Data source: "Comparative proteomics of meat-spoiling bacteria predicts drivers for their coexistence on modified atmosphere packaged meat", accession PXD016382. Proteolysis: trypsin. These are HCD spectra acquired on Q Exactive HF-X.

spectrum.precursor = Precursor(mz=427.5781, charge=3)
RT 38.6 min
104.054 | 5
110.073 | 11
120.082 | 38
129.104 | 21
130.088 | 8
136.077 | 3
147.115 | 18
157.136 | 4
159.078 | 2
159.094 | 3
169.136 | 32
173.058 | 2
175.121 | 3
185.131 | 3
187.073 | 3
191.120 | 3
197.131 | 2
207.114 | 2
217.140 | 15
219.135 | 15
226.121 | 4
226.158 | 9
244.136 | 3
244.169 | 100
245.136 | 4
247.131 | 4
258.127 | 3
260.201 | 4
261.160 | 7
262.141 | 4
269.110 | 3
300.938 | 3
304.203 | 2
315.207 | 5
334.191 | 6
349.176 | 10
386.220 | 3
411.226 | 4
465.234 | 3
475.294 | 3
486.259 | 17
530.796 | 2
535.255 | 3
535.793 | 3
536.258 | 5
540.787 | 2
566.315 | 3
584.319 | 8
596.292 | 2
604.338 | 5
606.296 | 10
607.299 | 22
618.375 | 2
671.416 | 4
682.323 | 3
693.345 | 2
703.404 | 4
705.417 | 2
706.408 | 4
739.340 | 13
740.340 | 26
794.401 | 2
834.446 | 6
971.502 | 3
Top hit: IPVHMVETINK
Probability: 0.99
Modifications: none
Chemical formula: C57H97N15O16S
Precursor mass error: +13.0 ppm
Share of listed intensity explained: 22%
Bond coverage: 9 of 10
Residues the ladder does not order: T8-I9
Peak identities:
* 104.054 = immonium M
* 110.073 = immonium H
* 129.104 = y1-H2O
* 130.088 = y1-NH3
* 147.115 = y1
* 261.160 = y2
* 475.294 = y4
* 486.259 = y8^2+
* 535.793 = y9^2+
* 584.319 = y10^2+
* 604.338 = y5
* 703.404 = y6
* 834.446 = y7
* 971.502 = y8